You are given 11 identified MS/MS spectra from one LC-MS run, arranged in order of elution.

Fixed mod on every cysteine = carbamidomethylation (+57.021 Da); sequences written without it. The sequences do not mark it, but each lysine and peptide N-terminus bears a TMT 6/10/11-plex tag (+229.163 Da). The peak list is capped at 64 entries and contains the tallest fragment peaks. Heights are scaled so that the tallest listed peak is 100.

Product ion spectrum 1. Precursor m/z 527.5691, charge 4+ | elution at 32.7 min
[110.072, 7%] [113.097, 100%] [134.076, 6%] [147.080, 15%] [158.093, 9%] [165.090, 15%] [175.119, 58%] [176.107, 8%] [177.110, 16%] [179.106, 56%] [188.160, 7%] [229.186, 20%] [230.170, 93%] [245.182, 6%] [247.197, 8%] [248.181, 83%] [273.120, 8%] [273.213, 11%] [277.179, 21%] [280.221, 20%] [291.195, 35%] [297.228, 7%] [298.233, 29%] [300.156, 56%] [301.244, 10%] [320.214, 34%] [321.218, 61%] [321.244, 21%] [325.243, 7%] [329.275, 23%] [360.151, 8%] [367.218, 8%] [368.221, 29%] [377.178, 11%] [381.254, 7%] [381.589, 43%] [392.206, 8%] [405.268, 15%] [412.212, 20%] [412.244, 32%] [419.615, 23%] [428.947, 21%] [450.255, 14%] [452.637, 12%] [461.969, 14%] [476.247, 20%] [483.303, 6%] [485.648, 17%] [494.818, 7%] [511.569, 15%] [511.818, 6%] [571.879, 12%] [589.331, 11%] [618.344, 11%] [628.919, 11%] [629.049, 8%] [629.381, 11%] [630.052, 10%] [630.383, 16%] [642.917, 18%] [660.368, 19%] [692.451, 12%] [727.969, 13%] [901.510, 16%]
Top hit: KM(+15.99)KDAAVAIVSDR
Match confidence: 90%
Mods: oxidation on M2; Theoretical neutral mass: 2106.2439 Da; Residues whose order the peaks leave open: K1-D4, A5-V7, S11-D12
Identified fragments: 230.170 = cleaved tag, 175.119 = y(1), 476.247 = y(4), 660.368 = y(6), 901.510 = y(9), 511.569 = precursor-CH4SO++++, 589.331 = y(5), 377.178 = y(3), 158.093 = y(1)-NH3, 360.151 = y(3)-NH3, 273.120 = y(2)-NH3, 511.818 = precursor-CH4SO++++ isotope, 483.303 = b(7)+++

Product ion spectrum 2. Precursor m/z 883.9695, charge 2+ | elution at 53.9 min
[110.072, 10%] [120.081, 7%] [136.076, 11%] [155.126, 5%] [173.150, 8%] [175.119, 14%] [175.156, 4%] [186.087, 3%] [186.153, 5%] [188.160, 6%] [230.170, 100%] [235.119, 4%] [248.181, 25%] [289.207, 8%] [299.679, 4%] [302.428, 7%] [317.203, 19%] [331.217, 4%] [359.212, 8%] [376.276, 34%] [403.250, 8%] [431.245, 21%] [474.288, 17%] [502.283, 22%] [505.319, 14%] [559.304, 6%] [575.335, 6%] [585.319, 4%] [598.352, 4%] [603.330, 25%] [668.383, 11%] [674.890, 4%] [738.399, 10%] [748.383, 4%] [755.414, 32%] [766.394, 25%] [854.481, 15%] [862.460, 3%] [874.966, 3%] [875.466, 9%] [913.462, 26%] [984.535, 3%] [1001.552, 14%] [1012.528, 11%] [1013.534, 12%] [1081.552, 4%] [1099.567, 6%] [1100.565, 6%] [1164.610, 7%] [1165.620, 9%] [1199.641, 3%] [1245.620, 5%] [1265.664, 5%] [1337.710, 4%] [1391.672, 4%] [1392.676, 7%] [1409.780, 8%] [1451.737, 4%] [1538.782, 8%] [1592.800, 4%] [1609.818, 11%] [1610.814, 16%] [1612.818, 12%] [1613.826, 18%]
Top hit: SNATYFVSYEK
Match confidence: 99%
Mods: only the fixed ones; Theoretical neutral mass: 1765.9292 Da; Residues whose order the peaks leave open: none
Identified fragments: 230.170 = cleaved tag, 376.276 = y(1), 755.414 = y(4), 913.462 = b(6), 766.394 = b(5), 603.330 = b(4), 502.283 = b(3), 431.245 = b(2), 317.203 = b(1), 474.288 = a(3), 854.481 = y(5), 505.319 = y(2), 1001.552 = y(6), 1013.534 = b(7) isotope, 1012.528 = b(7), 668.383 = y(3), 136.076 = immonium Y, 738.399 = a(5), 1165.620 = y(7) isotope, 875.466 = precursor-NH3++, 289.207 = a(1), 403.250 = a(2), 1164.610 = y(7), 120.081 = immonium F, 1100.565 = b(8) isotope, 575.335 = a(4), 1099.567 = b(8), 1265.664 = y(8), 748.383 = b(5)-H2O, 1081.552 = b(8)-H2O, 585.319 = b(4)-H2O, 1391.672 = b(10), 874.966 = precursor-H2O++, 186.087 = NA internal, 984.535 = a(7)

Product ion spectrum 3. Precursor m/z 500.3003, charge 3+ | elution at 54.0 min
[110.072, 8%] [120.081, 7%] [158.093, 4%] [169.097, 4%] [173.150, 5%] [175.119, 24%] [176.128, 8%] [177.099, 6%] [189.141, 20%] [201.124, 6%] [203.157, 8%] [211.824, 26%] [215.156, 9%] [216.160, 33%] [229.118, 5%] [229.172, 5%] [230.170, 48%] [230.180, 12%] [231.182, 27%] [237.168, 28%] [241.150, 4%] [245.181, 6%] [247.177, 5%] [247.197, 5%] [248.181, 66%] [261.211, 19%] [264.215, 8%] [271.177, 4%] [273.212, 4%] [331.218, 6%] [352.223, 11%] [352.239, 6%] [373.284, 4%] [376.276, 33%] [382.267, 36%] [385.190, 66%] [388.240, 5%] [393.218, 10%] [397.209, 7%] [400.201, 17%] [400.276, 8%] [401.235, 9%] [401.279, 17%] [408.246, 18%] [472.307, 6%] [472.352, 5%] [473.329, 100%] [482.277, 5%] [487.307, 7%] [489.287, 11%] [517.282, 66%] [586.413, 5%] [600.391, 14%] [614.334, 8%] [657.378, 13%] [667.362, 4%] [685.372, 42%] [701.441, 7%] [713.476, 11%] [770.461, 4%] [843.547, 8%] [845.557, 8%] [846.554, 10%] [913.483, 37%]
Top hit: TGEPALDLPK
Match confidence: 99%
Mods: only the fixed ones; Theoretical neutral mass: 1497.8808 Da; Residues whose order the peaks leave open: none
Identified fragments: 473.329 = y(2), 517.282 = b(3), 230.170 = cleaved tag, 685.372 = b(5), 913.483 = b(7), 376.276 = y(1), 237.168 = y(2)++, 657.378 = a(5), 489.287 = a(3), 614.334 = b(4), 397.209 = PALD internal, 701.441 = y(4), 331.218 = b(1), 388.240 = b(2), 586.413 = y(3), 667.362 = b(5)-H2O

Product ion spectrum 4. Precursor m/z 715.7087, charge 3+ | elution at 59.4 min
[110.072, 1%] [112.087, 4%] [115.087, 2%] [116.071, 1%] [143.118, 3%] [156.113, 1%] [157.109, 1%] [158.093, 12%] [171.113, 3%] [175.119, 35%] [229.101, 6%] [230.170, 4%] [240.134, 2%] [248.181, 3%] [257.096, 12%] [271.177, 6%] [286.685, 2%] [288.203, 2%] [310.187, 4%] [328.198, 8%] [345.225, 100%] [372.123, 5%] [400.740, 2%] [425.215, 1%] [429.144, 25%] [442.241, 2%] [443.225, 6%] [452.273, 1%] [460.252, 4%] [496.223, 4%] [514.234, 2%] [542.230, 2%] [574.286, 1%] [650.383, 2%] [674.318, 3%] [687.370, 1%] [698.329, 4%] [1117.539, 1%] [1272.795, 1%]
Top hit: SPCIVDTDIDLDVAARR
Match confidence: 90%
Mods: only the fixed ones; Theoretical neutral mass: 2144.1099 Da; Residues whose order the peaks leave open: S1-C3, V5-D8, I9-D10, L11-D12, V13-R16
Identified fragments: 175.119 = y(1), 158.093 = y(1)-NH3, 230.170 = cleaved tag, 112.087 = immonium R-NH3, 400.740 = y(7)++, 286.685 = y(5)++, 157.109 = y(1)-H2O, 574.286 = b(3), 1117.539 = b(8), 687.370 = b(4)

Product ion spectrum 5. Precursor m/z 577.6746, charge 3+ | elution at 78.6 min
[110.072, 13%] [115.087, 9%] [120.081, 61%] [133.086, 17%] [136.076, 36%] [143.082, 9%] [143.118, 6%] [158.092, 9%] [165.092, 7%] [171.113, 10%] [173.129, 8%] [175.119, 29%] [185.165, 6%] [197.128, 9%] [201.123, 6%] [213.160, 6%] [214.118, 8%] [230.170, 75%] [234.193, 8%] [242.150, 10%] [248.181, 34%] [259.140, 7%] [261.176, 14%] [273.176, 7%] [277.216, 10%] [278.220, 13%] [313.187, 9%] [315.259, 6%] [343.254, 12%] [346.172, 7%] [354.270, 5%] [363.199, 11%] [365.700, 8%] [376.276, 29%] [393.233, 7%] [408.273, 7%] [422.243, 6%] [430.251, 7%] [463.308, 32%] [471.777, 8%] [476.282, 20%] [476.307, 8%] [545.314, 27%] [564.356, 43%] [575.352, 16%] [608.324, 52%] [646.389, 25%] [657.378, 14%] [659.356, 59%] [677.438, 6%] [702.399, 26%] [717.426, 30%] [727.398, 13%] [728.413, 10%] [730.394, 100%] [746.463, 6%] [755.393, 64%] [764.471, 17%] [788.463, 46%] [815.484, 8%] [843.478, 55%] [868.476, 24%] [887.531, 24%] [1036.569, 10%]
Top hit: YSQFLVSLTSK
Match confidence: 99%
Mods: only the fixed ones; Theoretical neutral mass: 1730.0020 Da; Residues whose order the peaks leave open: S2-Q3
Identified fragments: 230.170 = cleaved tag, 755.393 = b(4), 120.081 = immonium F, 608.324 = b(3), 564.356 = y(3), 136.076 = immonium Y, 463.308 = y(2), 376.276 = y(1), 868.476 = b(5), 764.471 = y(5), 727.398 = a(4), 1036.569 = b(7)-H2O, 393.233 = b(1), 746.463 = y(5)-H2O, 677.438 = y(4)
Likely co-fragmented peptide: ISDNALVAAAVLSTR (3+), giving 175.119 = y(1), 363.199 = y(3), 476.282 = y(4), 545.314 = b(3), 575.352 = y(5), 646.389 = y(6), 659.356 = b(4), 717.426 = y(7), 730.394 = b(5), 788.463 = y(8), 843.478 = b(6), 887.531 = y(9)

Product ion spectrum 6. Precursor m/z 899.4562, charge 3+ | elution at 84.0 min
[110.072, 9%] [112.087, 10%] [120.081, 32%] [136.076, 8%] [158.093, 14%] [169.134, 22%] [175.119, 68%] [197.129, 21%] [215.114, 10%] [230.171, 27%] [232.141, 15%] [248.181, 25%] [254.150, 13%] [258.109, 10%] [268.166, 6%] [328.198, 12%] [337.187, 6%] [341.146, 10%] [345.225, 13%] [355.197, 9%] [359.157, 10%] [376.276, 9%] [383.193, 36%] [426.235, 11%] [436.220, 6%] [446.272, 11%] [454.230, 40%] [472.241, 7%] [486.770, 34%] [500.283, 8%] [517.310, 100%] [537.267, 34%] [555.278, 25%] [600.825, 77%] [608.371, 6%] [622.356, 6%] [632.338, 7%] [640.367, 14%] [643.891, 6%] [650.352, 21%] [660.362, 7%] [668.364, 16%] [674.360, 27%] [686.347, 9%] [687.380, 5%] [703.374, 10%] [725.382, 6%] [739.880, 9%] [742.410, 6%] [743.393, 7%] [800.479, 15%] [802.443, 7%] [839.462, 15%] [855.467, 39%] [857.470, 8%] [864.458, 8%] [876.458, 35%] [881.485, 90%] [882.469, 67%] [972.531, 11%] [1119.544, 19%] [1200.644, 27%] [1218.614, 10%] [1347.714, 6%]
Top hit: LREAASDIDFMVNEPFDQLTR
Match confidence: 90%
Mods: only the fixed ones; Theoretical neutral mass: 2695.3479 Da; Residues whose order the peaks leave open: L1-D7, I8-D9, N13-E14, P15-F16, Q18-T20
Identified fragments: 517.310 = y(4), 600.825 = b(9)++, 175.119 = y(1), 876.458 = y(7), 486.770 = b(7)++, 120.081 = immonium F, 230.171 = cleaved tag, 674.360 = b(10)++, 1200.644 = b(9), 1119.544 = y(9), 158.093 = y(1)-NH3, 972.531 = b(7), 112.087 = immonium R-NH3, 1218.614 = y(10), 359.157 = EAAS internal, 341.146 = NEP internal, 739.880 = b(11)++, 500.283 = y(4)-NH3, 632.338 = y(5), 1347.714 = b(10)

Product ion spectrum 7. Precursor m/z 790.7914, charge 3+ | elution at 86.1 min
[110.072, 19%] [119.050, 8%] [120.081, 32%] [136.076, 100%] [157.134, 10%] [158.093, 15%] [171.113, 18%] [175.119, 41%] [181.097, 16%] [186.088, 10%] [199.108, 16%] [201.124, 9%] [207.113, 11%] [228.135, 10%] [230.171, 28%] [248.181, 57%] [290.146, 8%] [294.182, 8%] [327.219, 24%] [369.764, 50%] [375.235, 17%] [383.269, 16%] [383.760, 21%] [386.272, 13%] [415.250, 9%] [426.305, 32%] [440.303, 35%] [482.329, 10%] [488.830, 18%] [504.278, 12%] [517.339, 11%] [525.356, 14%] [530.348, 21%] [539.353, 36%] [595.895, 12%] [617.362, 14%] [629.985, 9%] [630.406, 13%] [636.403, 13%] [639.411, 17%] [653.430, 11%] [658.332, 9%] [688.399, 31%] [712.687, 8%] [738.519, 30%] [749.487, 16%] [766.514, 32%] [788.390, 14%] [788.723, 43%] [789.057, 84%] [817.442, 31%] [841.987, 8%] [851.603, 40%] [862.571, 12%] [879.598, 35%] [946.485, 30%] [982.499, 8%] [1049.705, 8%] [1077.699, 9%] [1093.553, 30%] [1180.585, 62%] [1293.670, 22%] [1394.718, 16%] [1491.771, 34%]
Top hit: RLPGILPTLSFEEALEVTR
Match confidence: 99%
Mods: only the fixed ones; Theoretical neutral mass: 2369.3521 Da; Residues whose order the peaks leave open: L2-G4, V17-T18
Identified fragments: 1180.585 = y(10), 175.119 = y(1), 851.603 = a(6), 539.353 = b(8)++, 440.303 = b(6)++, 879.598 = b(6), 1491.771 = y(13), 120.081 = immonium F, 766.514 = b(5), 817.442 = y(7), 688.399 = y(6), 1093.553 = y(9), 946.485 = y(8), 738.519 = a(5), 230.171 = cleaved tag, 327.219 = b(4)++, 1293.670 = y(11), 383.760 = b(5)++, 530.348 = b(8)-H2O++, 488.830 = b(7)++, 171.113 = GI internal, 375.235 = y(3), 639.411 = b(10)++, 1394.718 = y(12), 181.097 = PT-H2O internal, 199.108 = PT internal, 749.487 = b(5)-NH3, 158.093 = y(1)-NH3, 617.362 = y(5), 636.403 = b(4)-NH3, 630.406 = b(10)-H2O++, 386.272 = b(1), 504.278 = y(4), 595.895 = b(9)++, 862.571 = b(6)-NH3, 653.430 = b(4), 482.329 = b(2)-NH3, 201.124 = LS internal, 1077.699 = b(8), 1049.705 = a(8), 841.987 = b(13)++

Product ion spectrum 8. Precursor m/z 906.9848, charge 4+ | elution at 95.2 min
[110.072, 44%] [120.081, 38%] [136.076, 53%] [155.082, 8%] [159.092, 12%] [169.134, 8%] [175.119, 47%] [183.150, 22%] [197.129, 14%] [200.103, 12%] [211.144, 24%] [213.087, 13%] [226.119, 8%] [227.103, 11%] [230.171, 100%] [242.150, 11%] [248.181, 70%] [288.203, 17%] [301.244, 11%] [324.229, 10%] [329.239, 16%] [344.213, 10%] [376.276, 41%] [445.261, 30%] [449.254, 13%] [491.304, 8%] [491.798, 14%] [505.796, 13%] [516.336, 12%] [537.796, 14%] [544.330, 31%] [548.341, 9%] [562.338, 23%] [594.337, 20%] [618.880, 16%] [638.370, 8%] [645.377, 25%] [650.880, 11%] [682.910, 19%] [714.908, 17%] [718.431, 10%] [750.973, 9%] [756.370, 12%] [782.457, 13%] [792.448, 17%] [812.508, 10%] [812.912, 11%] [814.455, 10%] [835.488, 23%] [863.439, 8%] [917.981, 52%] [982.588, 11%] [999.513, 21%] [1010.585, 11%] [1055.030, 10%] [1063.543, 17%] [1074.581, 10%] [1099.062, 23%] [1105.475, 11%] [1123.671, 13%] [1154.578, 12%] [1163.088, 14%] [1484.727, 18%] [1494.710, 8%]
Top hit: M(+15.99)REELGILLQAQYPLIYLITSEEERSER
Match confidence: 90%
Mods: oxidation on M1; Theoretical neutral mass: 3623.9072 Da; Residues whose order the peaks leave open: M1-I7, P14-L15, Y17-E23, E24-E27
Identified fragments: 230.171 = cleaved tag, 136.076 = immonium Y, 917.981 = y(15)++, 175.119 = y(1), 1099.062 = y(18)++, 999.513 = y(16)++, 594.337 = b(8)++, 714.908 = b(10)++, 1063.543 = y(17)++, 537.796 = b(7)++, 1163.088 = y(19)++, 1123.671 = b(8)-CH4SO, 1154.578 = y(19)-NH3++, 756.370 = y(12)++, 1105.475 = y(9)-NH3, 1010.585 = b(7)-CH4SO, 812.912 = y(13)++, 650.880 = b(9)++, 1074.581 = b(7), 1055.030 = y(17)-NH3++, 324.229 = PLI internal, 814.455 = b(12)++, 1494.710 = y(12)-NH3, 226.119 = y(5)+++

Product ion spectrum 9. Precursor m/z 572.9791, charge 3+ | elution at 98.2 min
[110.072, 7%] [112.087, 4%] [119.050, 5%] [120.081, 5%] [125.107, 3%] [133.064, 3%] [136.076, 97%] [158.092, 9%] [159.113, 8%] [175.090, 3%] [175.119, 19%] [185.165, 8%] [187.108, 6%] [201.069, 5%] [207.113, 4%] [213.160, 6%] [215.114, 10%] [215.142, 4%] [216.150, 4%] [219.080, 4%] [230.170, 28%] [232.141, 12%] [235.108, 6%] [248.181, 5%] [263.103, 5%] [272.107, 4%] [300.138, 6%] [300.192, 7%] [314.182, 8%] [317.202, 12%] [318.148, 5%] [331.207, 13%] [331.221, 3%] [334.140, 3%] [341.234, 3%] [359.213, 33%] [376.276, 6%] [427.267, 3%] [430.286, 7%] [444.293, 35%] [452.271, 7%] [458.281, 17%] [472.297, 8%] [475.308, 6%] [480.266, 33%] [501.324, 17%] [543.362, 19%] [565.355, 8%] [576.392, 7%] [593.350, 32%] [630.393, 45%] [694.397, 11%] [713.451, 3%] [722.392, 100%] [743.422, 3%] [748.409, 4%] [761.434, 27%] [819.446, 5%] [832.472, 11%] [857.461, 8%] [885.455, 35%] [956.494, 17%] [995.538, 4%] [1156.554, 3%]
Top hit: SYLEYAMSVIVGR
Match confidence: 99%
Mods: only the fixed ones; Theoretical neutral mass: 1715.9119 Da; Residues whose order the peaks leave open: none
Identified fragments: 722.392 = b(4), 136.076 = immonium Y, 630.393 = y(6), 444.293 = y(4), 885.455 = b(5), 480.266 = b(2), 593.350 = b(3), 230.170 = cleaved tag, 761.434 = y(7), 543.362 = y(5), 175.119 = y(1), 956.494 = b(6), 331.207 = y(3), 317.202 = b(1), 232.141 = y(2), 694.397 = a(4), 832.472 = y(8), 215.114 = y(2)-NH3, 158.092 = y(1)-NH3, 185.165 = VI-CO internal, 159.113 = SV-CO internal, 565.355 = a(3), 314.182 = y(3)-NH3, 857.461 = a(5), 300.192 = SVI internal, 452.271 = a(2), 300.138 = MSV-H2O internal, 235.108 = YA internal, 213.160 = VI internal, 187.108 = SV internal, 201.069 = MS-H2O internal, 318.148 = MSV internal, 112.087 = immonium R-NH3, 219.080 = MS internal, 995.538 = y(9), 207.113 = YA-CO internal, 1156.554 = b(8)-H2O, 743.422 = y(7)-H2O, 427.267 = y(4)-NH3

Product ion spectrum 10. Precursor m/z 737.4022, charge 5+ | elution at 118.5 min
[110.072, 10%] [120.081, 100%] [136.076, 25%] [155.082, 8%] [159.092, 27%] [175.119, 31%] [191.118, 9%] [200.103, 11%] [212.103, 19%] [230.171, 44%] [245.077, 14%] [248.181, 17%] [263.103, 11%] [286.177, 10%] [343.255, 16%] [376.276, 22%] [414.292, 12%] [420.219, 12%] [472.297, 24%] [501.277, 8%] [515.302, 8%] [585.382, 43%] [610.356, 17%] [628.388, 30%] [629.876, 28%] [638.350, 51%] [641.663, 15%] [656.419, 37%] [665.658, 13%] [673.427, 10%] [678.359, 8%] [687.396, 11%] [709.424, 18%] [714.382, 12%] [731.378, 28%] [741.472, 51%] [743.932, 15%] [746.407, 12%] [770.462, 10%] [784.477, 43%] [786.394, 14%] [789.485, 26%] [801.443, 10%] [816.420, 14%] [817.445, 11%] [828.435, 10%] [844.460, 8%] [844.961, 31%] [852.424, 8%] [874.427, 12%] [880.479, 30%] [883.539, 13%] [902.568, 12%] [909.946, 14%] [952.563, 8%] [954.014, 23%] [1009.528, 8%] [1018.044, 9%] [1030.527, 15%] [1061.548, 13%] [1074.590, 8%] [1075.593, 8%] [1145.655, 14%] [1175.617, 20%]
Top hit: LELAQFDELAAFAQFASDLDKATQNQLAR
Match confidence: 90%
Mods: only the fixed ones; Theoretical neutral mass: 3681.9408 Da; Residues whose order the peaks leave open: F6-E8, L9-A13, K21-A28
Identified fragments: 120.081 = immonium F, 230.171 = cleaved tag, 585.382 = b(3), 784.477 = b(5), 656.419 = b(4), 844.961 = y(13)++, 175.119 = y(1), 880.479 = y(14)++, 629.876 = y(9)++, 472.297 = b(2), 954.014 = y(15)++, 1175.617 = b(8), 343.255 = b(1), 743.932 = y(11)++, 687.396 = y(10)++, 801.443 = y(12)++, 1018.044 = y(16)++, 1009.528 = y(16)-NH3++

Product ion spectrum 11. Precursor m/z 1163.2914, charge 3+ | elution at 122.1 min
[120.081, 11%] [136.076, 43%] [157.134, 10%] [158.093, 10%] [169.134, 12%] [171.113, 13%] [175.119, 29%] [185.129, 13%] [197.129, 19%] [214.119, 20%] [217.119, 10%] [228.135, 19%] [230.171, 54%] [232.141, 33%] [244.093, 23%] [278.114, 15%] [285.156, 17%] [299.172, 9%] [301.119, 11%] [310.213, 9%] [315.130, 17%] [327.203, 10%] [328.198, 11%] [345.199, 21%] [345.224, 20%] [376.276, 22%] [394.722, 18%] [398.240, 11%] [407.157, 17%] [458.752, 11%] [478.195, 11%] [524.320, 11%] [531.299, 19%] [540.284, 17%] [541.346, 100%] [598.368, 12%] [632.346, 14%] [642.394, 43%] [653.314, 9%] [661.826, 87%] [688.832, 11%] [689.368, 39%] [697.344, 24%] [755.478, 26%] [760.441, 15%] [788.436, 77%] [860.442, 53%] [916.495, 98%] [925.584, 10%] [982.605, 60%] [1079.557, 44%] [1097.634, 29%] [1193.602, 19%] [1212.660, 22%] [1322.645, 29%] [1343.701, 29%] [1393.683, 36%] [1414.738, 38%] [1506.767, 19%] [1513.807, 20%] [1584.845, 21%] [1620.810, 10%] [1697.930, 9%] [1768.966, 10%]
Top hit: ATETGVQYNEAINVAIAVAMDDGGLLTPVLGR
Match confidence: 90%
Mods: only the fixed ones; Theoretical neutral mass: 3486.8231 Da; Residues whose order the peaks leave open: A1-E3, G24-L25, P28-V29
Identified fragments: 541.346 = y(5), 916.495 = b(7), 788.436 = b(6), 982.605 = y(10), 230.171 = cleaved tag, 1079.557 = b(8), 642.394 = y(6), 136.076 = immonium Y, 689.368 = b(5), 1414.738 = y(14), 1393.683 = b(11), 232.141 = y(2), 175.119 = y(1), 1343.701 = y(13), 1097.634 = y(11), 1322.645 = b(10), 755.478 = y(7), 244.093 = NE internal, 1212.660 = y(12), 1584.845 = y(16), 1513.807 = y(15), 345.224 = y(3), 214.119 = NV internal, 197.129 = PV internal, 531.299 = b(3), 1506.767 = b(12), 228.135 = VQ internal, 1193.602 = b(9), 315.130 = NEA internal, 285.156 = GVQ internal, 407.157 = YNE internal, 278.114 = YN internal, 760.441 = a(6), 632.346 = b(4), 185.129 = AI internal, 171.113 = VA internal, 169.134 = PV-CO internal, 328.198 = y(3)-NH3, 478.195 = YNEA internal, 398.240 = AINV internal, 524.320 = y(5)-NH3, 1768.966 = y(18), 1620.810 = b(13), 157.134 = AI-CO internal, 158.093 = y(1)-NH3, 925.584 = y(9), 327.203 = INV internal, 299.172 = AIN internal, 310.213 = PVL internal, 1697.930 = y(17)

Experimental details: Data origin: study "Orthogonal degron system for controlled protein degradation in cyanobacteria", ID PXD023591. The biological material was derived from Synechococcus elongatus PCC 7942 = FACHB-805. Conditions of this sample: strain: PCC 7942; method: TMT labelling, nanoLC-MS/MS Q Exactive HF-X, HCD DDA; mixed conditions: uninduced, 2 h induced, 4 h induced degron system (3 replicates each). Cleavage enzyme: trypsin.